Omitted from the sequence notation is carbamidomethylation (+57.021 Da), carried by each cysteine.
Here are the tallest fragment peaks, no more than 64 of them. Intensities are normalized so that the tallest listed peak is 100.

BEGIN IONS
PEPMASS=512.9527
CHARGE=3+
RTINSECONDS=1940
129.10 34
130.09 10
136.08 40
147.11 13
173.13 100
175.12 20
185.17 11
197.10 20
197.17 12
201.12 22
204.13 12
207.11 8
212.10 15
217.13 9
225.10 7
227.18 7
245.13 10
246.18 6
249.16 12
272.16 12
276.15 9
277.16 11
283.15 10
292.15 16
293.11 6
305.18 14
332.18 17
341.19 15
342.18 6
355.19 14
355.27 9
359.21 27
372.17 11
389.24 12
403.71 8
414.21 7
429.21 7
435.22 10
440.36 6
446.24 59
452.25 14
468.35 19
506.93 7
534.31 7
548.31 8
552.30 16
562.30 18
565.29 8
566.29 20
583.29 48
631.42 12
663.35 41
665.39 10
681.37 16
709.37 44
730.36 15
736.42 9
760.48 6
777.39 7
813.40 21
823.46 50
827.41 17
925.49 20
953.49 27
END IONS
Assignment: KIILYENPNFTGK, probability 99%
Mods: none; Molecular formula: C72H113N17O20; Monoisotopic mass: 1535.8348 Da; Explained intensity: 25%; Bond coverage: 10 of 12; From protein: Beta-crystallin B2 (CRYBB2, P43320); Species: Homo sapiens; Peptide ends: one end was not made by the enzyme; Order taken from the database: K1-I3
What each peak is:
m/z 129.10: y1-H2O
m/z 130.09: y1-NH3
m/z 136.08: Y immonium
m/z 147.11: y1
m/z 204.13: y2
m/z 305.18: y3
m/z 332.18: y6^2+
m/z 355.27: b3
m/z 435.22: y4-NH3
m/z 440.36: a4
m/z 452.25: y4
m/z 468.35: b4
m/z 566.29: y5
m/z 631.42: b5
m/z 663.35: y6
m/z 777.39: y7

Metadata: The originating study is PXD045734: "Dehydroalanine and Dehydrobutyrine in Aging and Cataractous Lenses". Sample organism: Homo sapiens. Recorded for this sample: material: lens fiber cells; extract: urea-insoluble fraction. The peptides come from proteins digested with trypsin. These are HCD spectra acquired on Q Exactive.